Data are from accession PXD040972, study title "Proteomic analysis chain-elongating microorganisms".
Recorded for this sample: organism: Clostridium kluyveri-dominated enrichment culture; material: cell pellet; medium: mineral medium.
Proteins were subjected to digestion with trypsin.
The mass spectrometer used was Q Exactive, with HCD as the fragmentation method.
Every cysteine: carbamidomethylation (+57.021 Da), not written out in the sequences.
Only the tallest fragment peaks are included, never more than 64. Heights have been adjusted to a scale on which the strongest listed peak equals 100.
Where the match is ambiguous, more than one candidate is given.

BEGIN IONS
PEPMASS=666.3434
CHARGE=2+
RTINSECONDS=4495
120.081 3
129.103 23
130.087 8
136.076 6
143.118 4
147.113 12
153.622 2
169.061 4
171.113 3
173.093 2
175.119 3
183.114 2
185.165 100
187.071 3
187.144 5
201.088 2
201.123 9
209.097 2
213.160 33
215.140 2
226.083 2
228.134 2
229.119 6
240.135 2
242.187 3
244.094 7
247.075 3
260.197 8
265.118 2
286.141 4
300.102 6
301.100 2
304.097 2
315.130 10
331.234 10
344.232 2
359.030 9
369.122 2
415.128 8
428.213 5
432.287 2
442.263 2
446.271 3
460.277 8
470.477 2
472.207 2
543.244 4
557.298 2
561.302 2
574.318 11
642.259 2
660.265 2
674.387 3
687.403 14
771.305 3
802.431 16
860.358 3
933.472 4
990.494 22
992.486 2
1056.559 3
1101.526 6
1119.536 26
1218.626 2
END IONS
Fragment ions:
y1+ +K 147.113
y2+ +I 260.197
y3+ +A 331.234
y4+ +E 460.277
y5+ +N 574.318
y6+ +L 687.403
y7+ +D 802.431
y8+ +M 933.472
y9+ +G 990.494
y10+ +E 1119.536
b2+ +LV 213.160
y1-H2O+ 129.103
y1-NH3+ 130.087
y2-H2O+ 242.187
y4-H2O+ 442.263
y5-NH3+ 557.298
y10-H2O+ 1101.526
a2+ 185.165
EG-H2O internal 169.061
EA-CO internal 173.093
EG internal 187.071
EA internal 201.088
VE-CO internal 201.123
NE-H2O internal 226.083
LN internal 228.134
VE internal 229.119
NE internal 244.094
MD internal 247.075
VEG internal 286.141
GMD internal 304.097
NEA internal 315.130
LNEA internal 428.213
DLNE internal 472.207
Top hit: LVEGMDLNEAIK
ID confidence: highly likely
Competing matches: none in contention
PTMs: none
Elemental formula: C57H98N14O20S
Bonds covered: 10 of 11
Measured neutral mass: 1330.672 Da